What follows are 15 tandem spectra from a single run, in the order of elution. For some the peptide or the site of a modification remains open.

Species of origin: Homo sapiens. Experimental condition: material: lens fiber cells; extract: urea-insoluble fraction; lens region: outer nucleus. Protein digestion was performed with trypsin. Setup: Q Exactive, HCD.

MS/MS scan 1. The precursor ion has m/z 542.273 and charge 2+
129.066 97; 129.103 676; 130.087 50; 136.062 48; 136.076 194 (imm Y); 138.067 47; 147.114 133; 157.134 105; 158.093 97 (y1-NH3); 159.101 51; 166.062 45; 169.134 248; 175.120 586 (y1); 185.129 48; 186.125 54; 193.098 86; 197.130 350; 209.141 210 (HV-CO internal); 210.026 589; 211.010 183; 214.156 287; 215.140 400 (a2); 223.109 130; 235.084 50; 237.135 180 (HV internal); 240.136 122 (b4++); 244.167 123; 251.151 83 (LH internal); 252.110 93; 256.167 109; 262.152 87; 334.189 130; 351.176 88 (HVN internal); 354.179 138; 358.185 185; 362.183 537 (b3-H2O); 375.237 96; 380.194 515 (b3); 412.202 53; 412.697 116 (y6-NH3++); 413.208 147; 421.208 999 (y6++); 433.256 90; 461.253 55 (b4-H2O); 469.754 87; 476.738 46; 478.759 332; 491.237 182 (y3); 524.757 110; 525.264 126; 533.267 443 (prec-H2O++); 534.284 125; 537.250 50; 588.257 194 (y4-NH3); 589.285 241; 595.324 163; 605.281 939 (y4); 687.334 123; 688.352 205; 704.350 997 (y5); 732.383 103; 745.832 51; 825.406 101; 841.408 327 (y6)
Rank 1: ELHVNH(ox)YR [55%]; or other [45%]
Observed mass: 1082.531 Da

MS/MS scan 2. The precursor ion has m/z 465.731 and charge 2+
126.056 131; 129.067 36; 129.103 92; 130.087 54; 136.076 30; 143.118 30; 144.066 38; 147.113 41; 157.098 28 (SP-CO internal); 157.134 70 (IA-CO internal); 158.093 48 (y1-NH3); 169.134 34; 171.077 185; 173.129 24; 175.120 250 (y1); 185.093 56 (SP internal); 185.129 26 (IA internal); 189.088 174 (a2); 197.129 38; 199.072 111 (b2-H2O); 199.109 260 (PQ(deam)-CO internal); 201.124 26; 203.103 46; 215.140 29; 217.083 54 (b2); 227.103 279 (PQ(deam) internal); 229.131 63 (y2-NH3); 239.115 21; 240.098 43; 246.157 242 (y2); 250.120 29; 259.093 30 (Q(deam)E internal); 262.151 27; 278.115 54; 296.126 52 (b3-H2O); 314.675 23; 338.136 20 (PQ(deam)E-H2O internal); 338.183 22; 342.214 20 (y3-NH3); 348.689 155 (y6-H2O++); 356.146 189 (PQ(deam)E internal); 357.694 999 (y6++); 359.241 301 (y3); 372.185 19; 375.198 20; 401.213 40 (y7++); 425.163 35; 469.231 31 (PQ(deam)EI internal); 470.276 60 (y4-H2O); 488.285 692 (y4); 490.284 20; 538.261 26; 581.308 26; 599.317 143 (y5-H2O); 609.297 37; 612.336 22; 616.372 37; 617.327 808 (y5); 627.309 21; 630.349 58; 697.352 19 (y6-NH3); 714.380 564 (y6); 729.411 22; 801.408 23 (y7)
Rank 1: ESPQ(deam)EIAR [99%]
PTMs: deamidation on Q4
Protein match: Sorbitol dehydrogenase (SORD, Q00796)
Organism: Homo sapiens
Observed mass: 929.447 Da
Order not fixed by the main ion series: none

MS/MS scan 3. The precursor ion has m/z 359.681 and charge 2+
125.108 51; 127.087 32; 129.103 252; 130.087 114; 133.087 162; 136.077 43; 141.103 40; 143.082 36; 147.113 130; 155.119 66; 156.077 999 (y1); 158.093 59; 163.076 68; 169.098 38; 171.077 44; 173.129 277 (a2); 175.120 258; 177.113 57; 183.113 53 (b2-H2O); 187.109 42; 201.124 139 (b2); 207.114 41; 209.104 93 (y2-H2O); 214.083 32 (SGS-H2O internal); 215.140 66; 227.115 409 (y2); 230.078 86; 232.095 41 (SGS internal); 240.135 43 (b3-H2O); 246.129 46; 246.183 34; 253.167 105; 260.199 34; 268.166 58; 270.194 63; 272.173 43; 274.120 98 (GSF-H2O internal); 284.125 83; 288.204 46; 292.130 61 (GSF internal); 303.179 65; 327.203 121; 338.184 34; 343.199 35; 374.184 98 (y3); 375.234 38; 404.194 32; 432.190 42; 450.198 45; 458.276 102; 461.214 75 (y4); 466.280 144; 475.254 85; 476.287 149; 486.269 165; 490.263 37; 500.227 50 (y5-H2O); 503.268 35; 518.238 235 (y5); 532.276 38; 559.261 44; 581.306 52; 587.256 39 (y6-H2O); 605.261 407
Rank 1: LSGSFAH [99%]
PTMs: none
Protein match: Lens fiber membrane intrinsic protein (LIM2, P55344)
Organism: Homo sapiens
Observed mass: 717.347 Da
Specificity: one end was not made by the enzyme
Order not fixed by the main ion series: L1-S2

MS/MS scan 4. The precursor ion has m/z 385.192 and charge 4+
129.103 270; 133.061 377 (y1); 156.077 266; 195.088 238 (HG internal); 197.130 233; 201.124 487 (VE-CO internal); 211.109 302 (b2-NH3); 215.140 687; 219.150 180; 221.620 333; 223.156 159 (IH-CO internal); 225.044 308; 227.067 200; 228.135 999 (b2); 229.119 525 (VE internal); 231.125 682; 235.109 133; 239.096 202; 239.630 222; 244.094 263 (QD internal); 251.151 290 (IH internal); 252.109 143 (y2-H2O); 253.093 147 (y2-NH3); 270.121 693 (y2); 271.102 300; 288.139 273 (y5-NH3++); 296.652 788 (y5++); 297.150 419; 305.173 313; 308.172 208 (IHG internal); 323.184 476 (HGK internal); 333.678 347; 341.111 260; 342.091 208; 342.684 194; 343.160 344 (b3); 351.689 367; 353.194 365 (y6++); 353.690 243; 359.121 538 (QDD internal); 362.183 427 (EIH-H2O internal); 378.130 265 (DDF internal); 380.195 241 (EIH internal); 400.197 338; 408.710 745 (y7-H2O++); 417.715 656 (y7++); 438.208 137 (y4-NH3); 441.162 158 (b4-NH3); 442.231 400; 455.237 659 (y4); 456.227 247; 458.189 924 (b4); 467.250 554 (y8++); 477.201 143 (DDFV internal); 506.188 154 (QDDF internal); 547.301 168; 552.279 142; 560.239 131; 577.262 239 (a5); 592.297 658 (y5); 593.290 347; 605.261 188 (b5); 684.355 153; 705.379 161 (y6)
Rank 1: VQDDFVEIHGKHN [99%]
PTMs: none
Protein match: Alpha-crystallin A chain (CRYAA, P02489)
Organism: Homo sapiens
Observed mass: 1536.739 Da
Specificity: one end was not made by the enzyme
Order not fixed by the main ion series: V1-Q2, G10-K11

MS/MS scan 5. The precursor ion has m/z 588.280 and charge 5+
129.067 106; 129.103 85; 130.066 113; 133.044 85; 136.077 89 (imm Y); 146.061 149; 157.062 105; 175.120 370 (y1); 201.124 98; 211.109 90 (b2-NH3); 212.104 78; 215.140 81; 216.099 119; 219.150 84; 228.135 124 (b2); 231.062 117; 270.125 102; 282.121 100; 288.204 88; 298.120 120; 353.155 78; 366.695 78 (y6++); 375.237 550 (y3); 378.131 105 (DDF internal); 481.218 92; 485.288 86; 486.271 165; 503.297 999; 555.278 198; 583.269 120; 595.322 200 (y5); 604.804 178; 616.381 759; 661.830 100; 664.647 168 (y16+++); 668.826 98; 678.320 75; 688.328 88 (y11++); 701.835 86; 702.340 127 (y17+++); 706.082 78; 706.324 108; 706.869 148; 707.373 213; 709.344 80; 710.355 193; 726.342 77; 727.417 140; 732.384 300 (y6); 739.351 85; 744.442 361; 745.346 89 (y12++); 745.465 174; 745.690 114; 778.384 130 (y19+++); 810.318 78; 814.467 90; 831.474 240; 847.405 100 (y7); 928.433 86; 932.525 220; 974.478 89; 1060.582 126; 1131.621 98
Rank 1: VQDDFVEIHGK(carb)HNERQDDHGYISR [35%]; or other [65%]
Observed mass: 2936.364 Da

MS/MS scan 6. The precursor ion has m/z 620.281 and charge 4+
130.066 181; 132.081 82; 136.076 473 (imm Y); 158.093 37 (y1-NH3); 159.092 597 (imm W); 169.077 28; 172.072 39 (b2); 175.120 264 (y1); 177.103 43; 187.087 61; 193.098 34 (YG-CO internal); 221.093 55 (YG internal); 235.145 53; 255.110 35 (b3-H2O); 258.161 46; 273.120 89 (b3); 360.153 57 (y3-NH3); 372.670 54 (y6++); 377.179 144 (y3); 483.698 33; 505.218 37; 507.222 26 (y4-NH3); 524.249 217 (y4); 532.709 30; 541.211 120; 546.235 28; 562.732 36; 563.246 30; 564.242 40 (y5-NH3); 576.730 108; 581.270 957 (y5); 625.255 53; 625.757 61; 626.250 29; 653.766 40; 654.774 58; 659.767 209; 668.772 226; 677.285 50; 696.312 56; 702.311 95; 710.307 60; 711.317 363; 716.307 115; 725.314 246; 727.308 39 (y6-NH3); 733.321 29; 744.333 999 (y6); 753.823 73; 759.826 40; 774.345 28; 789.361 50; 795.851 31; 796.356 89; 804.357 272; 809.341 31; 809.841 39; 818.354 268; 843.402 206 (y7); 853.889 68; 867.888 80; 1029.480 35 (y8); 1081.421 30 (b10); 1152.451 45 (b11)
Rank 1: GNTIEIQGDDAPSLWVYGFSDR + a calcium ion in place of two protons (+37.947 Da) (site open) [90%]
Protein match: Beta-crystallin B1 (CRYBB1, P53674)
Organism: Homo sapiens
Observed mass: 2477.095 Da

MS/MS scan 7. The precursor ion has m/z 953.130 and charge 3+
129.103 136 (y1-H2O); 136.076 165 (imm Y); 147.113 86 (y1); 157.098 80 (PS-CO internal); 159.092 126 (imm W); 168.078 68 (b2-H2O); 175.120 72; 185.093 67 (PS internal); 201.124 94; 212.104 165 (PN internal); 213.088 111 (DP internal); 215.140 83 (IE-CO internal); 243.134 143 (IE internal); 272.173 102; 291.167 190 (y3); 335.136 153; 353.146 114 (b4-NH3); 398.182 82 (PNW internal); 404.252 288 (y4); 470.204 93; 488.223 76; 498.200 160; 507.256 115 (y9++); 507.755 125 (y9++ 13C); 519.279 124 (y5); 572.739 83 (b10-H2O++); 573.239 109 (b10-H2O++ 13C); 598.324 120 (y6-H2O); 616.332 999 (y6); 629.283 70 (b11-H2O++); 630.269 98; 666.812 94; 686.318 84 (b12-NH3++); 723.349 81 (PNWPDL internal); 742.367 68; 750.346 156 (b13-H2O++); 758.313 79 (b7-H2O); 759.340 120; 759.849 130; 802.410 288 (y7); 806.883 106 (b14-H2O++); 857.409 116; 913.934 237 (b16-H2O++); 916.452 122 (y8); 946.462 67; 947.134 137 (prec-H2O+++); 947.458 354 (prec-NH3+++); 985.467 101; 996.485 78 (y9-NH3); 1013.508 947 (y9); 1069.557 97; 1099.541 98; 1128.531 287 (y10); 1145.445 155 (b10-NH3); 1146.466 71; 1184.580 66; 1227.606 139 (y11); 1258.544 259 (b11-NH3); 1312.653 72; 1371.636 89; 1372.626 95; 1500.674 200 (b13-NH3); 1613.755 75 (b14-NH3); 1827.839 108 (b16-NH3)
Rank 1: QGPSYQN(deam)DRDLIELVDPNWPDLGSK [55%]; or QGPSYQ(deam)NDRDLIELVDPNWPDLGSK [20%]; or QGPSYQNDR(cit)DLIELVDPNWPDLGSK [10%]; or other [15%]
Protein match: Lactase-like protein (LCTL, Q6UWM7)
Organism: Homo sapiens
Observed mass: 2856.368 Da

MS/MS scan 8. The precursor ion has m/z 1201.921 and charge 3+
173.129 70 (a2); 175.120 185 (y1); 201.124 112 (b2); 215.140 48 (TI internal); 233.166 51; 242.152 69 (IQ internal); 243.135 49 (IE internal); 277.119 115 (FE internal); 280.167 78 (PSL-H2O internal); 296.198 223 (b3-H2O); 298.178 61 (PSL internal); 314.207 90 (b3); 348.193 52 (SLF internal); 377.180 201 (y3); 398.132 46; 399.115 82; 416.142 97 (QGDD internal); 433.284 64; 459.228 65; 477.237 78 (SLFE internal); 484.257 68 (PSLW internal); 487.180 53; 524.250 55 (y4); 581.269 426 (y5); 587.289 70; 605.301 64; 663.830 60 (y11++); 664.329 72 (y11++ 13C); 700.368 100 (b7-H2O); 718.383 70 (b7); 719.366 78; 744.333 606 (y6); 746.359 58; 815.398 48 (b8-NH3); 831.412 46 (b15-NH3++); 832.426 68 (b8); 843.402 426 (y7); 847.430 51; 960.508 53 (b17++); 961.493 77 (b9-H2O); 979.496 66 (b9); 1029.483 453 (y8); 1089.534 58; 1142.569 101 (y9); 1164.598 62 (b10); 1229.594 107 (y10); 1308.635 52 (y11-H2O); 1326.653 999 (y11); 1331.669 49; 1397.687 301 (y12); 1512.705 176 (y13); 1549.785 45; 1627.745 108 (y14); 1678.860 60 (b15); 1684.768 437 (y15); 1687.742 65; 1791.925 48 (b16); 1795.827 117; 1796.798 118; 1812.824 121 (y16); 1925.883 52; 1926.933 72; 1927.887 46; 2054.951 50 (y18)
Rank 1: ISLFEGANFK(cam)GNTIEIQGDDAPSLWVYGFSDR [65%]; or other [35%]
Observed mass: 3602.741 Da

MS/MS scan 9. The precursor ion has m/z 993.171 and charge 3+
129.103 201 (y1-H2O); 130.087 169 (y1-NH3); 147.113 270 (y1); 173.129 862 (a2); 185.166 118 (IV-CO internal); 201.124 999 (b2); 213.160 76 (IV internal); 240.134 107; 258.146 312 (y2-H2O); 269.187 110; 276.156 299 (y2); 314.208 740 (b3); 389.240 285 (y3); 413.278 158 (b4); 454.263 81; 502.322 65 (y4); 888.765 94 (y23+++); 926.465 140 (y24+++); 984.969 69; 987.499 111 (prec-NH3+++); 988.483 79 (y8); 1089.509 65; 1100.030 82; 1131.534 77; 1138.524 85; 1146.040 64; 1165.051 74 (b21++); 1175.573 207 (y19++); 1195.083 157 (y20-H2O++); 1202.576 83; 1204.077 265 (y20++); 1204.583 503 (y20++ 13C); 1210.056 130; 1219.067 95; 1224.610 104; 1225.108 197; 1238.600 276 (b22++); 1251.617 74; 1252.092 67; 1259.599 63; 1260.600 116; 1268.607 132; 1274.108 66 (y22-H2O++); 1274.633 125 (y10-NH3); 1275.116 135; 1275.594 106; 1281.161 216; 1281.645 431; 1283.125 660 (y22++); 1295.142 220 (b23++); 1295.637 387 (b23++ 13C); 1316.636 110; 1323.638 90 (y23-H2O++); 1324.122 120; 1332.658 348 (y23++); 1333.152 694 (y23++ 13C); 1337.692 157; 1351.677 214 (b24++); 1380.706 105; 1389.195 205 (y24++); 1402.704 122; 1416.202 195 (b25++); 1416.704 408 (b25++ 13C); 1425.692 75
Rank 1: SIIVSAGPWVAFEQSNFRGEMFILEK + a sodium ion in place of a proton (+21.982 Da) (site open) [40%]; or other [60%]
Observed mass: 2976.491 Da

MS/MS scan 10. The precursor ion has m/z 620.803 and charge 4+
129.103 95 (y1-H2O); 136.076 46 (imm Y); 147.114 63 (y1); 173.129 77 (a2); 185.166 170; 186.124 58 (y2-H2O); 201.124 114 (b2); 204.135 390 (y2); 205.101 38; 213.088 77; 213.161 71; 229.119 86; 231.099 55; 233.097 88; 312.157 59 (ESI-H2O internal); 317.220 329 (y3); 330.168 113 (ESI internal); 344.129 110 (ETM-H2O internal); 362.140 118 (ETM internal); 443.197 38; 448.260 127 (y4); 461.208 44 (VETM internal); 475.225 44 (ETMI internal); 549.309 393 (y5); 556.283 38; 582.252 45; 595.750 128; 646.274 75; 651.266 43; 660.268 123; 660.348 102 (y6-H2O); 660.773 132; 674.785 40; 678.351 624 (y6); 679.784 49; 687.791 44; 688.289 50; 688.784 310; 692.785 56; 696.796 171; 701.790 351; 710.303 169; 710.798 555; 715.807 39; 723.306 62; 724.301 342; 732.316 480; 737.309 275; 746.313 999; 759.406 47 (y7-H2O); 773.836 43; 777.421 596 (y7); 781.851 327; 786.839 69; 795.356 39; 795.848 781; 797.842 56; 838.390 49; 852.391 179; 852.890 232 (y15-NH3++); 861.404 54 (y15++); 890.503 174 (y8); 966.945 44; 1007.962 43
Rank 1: ISTESIQTYEETAVIVETMIGK with a calcium ion in place of two protons (+37.947 Da) (unlocalised) [40%]; or other [60%]
Observed mass: 2479.183 Da

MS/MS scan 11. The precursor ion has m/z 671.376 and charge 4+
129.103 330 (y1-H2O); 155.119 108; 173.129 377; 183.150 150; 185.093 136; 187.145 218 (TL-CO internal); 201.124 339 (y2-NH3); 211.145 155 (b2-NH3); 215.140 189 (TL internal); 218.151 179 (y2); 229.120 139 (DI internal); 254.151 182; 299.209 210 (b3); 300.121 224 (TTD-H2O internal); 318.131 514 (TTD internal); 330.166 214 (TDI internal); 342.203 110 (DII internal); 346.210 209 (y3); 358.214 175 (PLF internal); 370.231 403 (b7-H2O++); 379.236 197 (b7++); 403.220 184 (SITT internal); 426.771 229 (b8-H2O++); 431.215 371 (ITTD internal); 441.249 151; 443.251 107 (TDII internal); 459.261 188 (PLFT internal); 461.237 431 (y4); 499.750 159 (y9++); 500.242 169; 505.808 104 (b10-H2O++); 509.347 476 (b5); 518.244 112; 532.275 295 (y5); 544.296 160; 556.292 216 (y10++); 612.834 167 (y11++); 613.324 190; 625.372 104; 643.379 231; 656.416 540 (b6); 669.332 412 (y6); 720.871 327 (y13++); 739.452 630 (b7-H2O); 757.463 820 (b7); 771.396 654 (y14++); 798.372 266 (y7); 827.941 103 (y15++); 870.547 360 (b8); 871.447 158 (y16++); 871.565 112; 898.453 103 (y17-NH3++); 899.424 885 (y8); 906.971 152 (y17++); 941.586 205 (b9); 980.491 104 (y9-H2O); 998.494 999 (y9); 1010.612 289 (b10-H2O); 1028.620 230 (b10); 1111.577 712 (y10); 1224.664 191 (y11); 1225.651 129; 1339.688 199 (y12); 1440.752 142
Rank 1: KVAPLFTLASITTDIIVTEHAN(deam)QAK [90%]; or KVAPLFTLASITTDIIVTEHANQ(deam)AK [5%]
PTMs: deamidation on N22
Protein match: Ceramide kinase (CERK, Q8TCT0)
Organism: Homo sapiens
Observed mass: 2681.475 Da
Order not fixed by the main ion series: K1-A3, P4-L5, A24-K25

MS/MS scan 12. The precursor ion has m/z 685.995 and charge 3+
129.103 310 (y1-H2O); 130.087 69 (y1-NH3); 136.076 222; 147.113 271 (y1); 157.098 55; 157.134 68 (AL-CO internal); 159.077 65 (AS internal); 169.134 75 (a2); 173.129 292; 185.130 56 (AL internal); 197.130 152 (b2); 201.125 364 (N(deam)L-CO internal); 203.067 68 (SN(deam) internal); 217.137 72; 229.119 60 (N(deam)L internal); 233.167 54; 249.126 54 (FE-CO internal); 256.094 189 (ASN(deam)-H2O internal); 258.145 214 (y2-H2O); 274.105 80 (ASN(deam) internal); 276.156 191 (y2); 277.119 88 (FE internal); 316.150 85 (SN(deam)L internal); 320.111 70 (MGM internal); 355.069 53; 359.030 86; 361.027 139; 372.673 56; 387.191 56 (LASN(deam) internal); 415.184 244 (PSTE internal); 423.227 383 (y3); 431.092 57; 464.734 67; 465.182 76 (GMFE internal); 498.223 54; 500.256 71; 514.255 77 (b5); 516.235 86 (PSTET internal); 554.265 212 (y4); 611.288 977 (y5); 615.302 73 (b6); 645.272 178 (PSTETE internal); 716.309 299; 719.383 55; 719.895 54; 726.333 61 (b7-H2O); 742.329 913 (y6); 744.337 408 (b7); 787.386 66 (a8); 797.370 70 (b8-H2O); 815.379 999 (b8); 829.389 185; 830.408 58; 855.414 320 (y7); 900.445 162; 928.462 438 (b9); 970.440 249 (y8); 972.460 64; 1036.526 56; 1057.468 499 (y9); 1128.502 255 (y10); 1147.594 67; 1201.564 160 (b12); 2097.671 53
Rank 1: VPSTETEALASN(deam)LMGMFEK [95%]
PTMs: deamidation on N12
Protein match: Rab GDP dissociation inhibitor alpha (GDI1, P31150)
Organism: Homo sapiens
Observed mass: 2054.963 Da
Order not fixed by the main ion series: V1-P2, S3-E5

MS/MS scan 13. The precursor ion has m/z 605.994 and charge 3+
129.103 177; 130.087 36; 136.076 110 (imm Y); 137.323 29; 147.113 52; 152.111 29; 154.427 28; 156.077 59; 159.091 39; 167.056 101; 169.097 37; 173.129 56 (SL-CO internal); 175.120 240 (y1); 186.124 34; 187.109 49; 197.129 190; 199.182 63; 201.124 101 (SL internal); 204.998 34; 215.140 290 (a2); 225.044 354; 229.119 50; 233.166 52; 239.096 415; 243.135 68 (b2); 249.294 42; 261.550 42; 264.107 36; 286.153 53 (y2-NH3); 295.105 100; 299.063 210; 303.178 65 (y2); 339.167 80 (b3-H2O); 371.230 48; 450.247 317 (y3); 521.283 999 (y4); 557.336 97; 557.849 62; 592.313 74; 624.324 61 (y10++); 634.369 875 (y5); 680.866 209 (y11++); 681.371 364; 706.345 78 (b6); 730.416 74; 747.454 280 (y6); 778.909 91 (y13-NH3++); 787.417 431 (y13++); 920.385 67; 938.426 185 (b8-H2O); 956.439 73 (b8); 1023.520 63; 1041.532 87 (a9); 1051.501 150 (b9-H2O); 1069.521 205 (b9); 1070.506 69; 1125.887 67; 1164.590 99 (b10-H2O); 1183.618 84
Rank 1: ELNVLDYSLLIAFQR with a sodium ion in place of a proton (+21.982 Da) (unlocalised) [90%]
Protein match: Phosphatidylinositol 4-phosphate 5-kinase-like protein 1 (PIP5KL1, Q5T9C9)
Organism: Homo sapiens
Observed mass: 1814.960 Da

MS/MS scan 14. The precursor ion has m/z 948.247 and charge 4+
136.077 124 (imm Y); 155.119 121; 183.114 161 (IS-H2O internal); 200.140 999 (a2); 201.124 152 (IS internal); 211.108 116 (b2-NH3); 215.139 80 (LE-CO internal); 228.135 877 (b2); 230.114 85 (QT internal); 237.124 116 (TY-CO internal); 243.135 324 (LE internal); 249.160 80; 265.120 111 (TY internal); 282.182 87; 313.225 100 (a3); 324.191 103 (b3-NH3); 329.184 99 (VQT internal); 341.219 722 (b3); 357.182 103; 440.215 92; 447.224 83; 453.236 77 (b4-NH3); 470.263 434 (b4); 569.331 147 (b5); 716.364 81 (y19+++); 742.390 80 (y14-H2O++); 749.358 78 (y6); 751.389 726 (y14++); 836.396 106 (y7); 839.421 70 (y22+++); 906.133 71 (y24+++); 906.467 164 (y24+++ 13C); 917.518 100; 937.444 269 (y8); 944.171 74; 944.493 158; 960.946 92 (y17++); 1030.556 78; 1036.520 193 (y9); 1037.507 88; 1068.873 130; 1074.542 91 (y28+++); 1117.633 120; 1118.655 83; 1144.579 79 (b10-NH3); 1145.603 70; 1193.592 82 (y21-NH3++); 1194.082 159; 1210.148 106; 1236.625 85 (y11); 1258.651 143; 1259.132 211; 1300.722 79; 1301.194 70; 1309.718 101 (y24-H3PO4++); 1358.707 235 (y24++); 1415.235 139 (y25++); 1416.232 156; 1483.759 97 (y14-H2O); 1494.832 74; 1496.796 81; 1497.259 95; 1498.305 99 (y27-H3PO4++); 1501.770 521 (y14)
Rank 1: NLLEVQTYISILQQIIHTT(ph)PPASIVTSGMREEK [70%]; or NLLEVQTYISILQQIIHT(ph)TPPASIVTSGMREEK [25%]
Protein match: Filensin (BFSP1, Q12934)
Organism: Homo sapiens
Observed mass: 3788.959 Da

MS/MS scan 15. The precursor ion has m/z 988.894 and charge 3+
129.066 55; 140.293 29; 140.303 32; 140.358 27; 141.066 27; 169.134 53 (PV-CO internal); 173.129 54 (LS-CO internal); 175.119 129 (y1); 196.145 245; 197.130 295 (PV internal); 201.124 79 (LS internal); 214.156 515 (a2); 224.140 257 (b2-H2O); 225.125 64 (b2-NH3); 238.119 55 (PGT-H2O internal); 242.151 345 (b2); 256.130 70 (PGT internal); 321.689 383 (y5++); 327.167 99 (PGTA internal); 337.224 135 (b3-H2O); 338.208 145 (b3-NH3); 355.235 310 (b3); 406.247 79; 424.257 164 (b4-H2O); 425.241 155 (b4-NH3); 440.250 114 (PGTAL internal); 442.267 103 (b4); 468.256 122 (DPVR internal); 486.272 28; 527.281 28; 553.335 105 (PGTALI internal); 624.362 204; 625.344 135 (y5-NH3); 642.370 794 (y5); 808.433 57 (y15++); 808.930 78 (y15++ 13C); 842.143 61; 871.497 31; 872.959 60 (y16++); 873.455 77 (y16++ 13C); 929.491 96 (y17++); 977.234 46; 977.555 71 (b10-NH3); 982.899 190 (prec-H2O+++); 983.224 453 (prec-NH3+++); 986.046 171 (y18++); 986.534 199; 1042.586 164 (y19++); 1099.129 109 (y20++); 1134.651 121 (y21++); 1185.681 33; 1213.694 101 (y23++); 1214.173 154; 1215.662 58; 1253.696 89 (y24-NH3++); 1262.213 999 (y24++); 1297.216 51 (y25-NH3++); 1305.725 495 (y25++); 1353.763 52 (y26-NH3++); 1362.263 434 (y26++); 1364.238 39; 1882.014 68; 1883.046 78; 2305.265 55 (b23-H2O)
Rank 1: QLLSPGTALILLEAQAASGFLLDPVRN(deam)R [90%]
PTMs: deamidation on N27
Protein match: Plectin (PLEC, Q15149)
Organism: Homo sapiens
Observed mass: 2963.660 Da
Order not fixed by the main ion series: Q1-L2, G6-T7, A14-D23, P24-N27